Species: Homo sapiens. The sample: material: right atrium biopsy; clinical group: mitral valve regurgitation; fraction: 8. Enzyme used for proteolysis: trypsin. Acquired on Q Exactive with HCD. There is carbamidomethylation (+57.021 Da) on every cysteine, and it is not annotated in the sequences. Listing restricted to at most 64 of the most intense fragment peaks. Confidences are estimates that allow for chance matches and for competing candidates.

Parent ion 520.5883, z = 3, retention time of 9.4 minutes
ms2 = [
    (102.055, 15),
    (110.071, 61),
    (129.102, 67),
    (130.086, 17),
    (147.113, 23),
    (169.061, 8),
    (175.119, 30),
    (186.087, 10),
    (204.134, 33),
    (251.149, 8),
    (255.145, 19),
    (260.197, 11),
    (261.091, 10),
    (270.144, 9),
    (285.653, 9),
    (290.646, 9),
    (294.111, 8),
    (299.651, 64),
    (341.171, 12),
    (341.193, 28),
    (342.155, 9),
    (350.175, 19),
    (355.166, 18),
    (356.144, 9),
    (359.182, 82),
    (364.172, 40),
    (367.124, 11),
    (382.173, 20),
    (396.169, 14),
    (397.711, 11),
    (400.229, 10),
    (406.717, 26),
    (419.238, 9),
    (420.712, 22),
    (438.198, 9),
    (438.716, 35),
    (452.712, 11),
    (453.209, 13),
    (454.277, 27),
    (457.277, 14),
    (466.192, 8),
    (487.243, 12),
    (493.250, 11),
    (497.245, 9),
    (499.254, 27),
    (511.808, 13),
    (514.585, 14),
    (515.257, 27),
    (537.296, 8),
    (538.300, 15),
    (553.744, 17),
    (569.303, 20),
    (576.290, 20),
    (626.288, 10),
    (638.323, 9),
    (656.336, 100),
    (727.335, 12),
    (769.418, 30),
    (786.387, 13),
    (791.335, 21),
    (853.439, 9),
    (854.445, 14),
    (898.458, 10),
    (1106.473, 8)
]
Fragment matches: 102.055 E immonium | 110.071 H immonium | 129.102 y1-H2O | 130.086 y1-NH3 | 147.113 y1 | 204.134 y2 | 341.193 y3 | 396.169 b6++ | 400.229 b3 | 452.712 b7++ | 453.209 int SDLH | 454.277 y4 | 497.245 b4-H2O | 499.254 precursor-CH4SO+++ | 514.585 precursor-H2O+++ | 515.257 b4 | 553.744 b9++ | 569.303 y5 | 638.323 y6-H2O | 656.336 y6 | 727.335 b6-CH4SO | 769.418 y7 | 791.335 b6 | 898.458 y8 | 1106.473 b9
Top candidate: RKDDM(ox)ELSDLHGK
Probability correct: 0.99
Modifications: oxidation on M5
Formula: C63H106N20O24S
Calculated monoisotopic mass: 1558.7410 Da
Mass error: +1.4 ppm
Cleavages seen: 10 of 12
Species: Homo sapiens